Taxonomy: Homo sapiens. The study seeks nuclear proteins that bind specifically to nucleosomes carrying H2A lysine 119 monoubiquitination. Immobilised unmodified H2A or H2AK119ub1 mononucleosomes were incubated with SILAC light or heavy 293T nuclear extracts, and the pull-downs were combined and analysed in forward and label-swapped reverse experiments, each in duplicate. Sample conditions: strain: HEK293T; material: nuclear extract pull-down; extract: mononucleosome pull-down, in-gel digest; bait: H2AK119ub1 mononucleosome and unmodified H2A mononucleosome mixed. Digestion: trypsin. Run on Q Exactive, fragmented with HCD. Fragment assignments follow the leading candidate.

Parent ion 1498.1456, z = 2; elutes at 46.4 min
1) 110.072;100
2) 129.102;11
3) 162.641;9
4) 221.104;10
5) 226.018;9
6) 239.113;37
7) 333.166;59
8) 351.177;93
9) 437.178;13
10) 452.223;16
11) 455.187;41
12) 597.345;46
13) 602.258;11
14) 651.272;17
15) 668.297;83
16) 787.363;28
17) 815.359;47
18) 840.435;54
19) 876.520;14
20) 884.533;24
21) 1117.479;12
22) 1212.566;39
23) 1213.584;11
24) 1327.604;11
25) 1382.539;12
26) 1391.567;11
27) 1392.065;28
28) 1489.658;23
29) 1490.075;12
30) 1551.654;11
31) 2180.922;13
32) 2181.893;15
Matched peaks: 110.072 [imm(H)], 221.104 [internal HT-H2O], 239.113 [internal HT], 333.166 [b3-H2O], 351.177 [b3], 452.223 [b4], 455.187 [internal HTTD], 597.345 [y4], 651.272 [b6-NH3], 668.297 [b6], 815.359 [b7], 840.435 [y6], 1212.566 [y9], 1327.604 [y10], 1391.567 [y23^2], 1392.065 [y23^2 13C], 1489.658 [prec-NH3^2], 2180.922 [y18]
Likeliest peptide: NVHTTDFPGNYSGYDDAWDQDR(+10.01)FEK(+8.01)
Certainty: 90%
Not ruled out: none
Modified residues: a heavy SILAC label on R22 and a heavy SILAC label on K25 | Elemental formula: C119[13C]12H177N29[15N]6O46 | Theoretical neutral mass: 2994.2812 Da | Error: -1.5 ppm | Bonds covered: 9 of 24 | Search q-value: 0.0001 | Source protein: DNA-directed RNA polymerases I and III subunit RPAC1 (POLR1C, O15160) | Organism: Homo sapiens